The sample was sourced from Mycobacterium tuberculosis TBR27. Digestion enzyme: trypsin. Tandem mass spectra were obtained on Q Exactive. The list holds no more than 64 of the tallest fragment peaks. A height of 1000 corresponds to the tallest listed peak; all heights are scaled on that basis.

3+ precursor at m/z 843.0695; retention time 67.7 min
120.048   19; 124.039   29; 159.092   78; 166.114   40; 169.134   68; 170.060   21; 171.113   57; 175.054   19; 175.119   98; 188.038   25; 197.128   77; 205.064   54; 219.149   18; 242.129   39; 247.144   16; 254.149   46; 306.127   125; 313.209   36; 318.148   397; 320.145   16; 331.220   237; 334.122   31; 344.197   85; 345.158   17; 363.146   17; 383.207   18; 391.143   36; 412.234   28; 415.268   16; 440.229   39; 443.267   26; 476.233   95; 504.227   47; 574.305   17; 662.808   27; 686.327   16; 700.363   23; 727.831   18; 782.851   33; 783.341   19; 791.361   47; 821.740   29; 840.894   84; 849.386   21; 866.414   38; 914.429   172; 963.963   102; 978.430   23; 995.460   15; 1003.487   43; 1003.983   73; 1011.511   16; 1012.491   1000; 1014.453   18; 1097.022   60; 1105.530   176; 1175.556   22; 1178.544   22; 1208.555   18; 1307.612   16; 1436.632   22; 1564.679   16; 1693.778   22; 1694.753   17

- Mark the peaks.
  175.119 -> y1 +R; 331.220 -> y2 +R; 166.114 -> y2++; 574.305 -> y4 +QD; 866.414 -> y6 +YE; 995.460 -> y7 +E; 662.808 -> y10++ +ETV; 791.361 -> y12++ +QE; 840.894 -> y13++ +V; 914.429 -> y14++ +F; 963.963 -> y15++ +V; 1012.491 -> y16++ +P; 1105.530 -> y17++ +W; 171.113 -> b2 +LG; 318.148 -> b3 +M[+15.9949]; 504.227 -> b4 +W; 313.209 -> y2-H2O; 686.327 -> y5-NH3; 849.386 -> y6-NH3; 978.430 -> y7-NH3; 1178.544 -> y9-NH3; 1436.632 -> y11-NH3; 1564.679 -> y12-NH3; 782.851 -> y12-NH3++; 1003.487 -> y16-H2O++; 1003.983 -> y16-NH3++; 1097.022 -> y17-NH3++; 254.149 -> b3-CH4SO; 440.229 -> b4-CH4SO; 476.233 -> a4; 821.740 -> precursor-CH4SO+++; 169.134 -> internal PV-CO; 197.128 -> internal PV; 205.064 -> internal GM[+15.9949]; 219.149 -> internal VF-CO; 247.144 -> internal VF; 306.127 -> internal M[+15.9949]W-CO; 334.122 -> internal M[+15.9949]W; 344.197 -> internal PVF; 383.207 -> internal WPV; 391.143 -> internal GM[+15.9949]W; 443.267 -> internal PVFV; 700.363 -> internal PVFVQE; 159.092 -> immonium W; 783.341 -> y12-NH3++ isotope

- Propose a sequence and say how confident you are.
  LGM[+15.9949]WPVFVQEETVEYEQDRR
Reliability: 0.99
Alternative assignments: none close

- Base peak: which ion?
  The ion observed at m/z 1012.491 is y16++. It represents the last 16 residues (PVFVQEETVEYEQDRR), charge 2+.

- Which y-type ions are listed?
  y1, y2, y4, y6, y7, y10, y12, y13, y14, y15, y16 and y17.

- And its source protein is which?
  Polyketide cyclase / dehydrase and lipid transport (CAB90_02142, A0A2I7W7Z0), residues 61 to 80; number of other genes with the same peptide: 2.

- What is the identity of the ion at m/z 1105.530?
  The annotation at m/z 1105.530 is y17++, which stands for the last 17 residues (WPVFVQEETVEYEQDRR), charge 2+.